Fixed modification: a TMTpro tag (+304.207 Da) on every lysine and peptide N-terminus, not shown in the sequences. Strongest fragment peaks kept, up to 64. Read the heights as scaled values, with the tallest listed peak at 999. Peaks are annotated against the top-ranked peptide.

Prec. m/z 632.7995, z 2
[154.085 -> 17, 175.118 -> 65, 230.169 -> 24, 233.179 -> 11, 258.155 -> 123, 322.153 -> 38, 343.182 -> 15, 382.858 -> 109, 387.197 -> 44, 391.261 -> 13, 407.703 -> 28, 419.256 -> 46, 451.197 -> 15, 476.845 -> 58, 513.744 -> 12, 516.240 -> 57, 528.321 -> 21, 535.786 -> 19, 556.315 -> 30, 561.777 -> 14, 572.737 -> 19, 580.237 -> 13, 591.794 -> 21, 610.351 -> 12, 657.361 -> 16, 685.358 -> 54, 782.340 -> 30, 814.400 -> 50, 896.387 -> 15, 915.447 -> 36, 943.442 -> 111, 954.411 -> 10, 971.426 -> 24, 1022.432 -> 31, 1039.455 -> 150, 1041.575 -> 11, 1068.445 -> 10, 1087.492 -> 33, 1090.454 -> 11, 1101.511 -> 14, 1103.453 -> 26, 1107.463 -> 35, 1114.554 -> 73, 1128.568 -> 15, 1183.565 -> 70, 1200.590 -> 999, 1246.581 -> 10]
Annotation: y1 +R 175.118; y2 +M(ox) 322.153; y3 +E 451.197; y4 +E 580.237; b1 +N 419.256; b2 +H 556.315; b3 +E 685.358; b4 +E 814.400; b4^2+ 407.703; b5 +E 943.442; y2-CH4SO 258.155; y3-CH4SO 387.197; y4-CH4SO 516.240; y6-CH4SO 782.340; a1 391.261; a2 528.321; a3 657.361; a5 915.447
Interpretation: NHEEEM(ox)R (confident)
PTMs: oxidation on M6; Formula: C44[13C]7H82N14[15N]2O19S; Error: +0.5 ppm; Matched intensity: 30%; Bonds covered: 6 of 6; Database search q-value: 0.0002; Protein: Keratin, type I cytoskeletal 10 (Krt10, P02535); Location: 284-290; Species: Mus musculus

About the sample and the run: Sample: Mus musculus. Sample conditions: strain: C57BL/6J; genotype: wild type; mixed in run: ages 6, 15, 24 and 30 months. Protease: trypsin. The measurements were made on Orbitrap Fusion Lumos.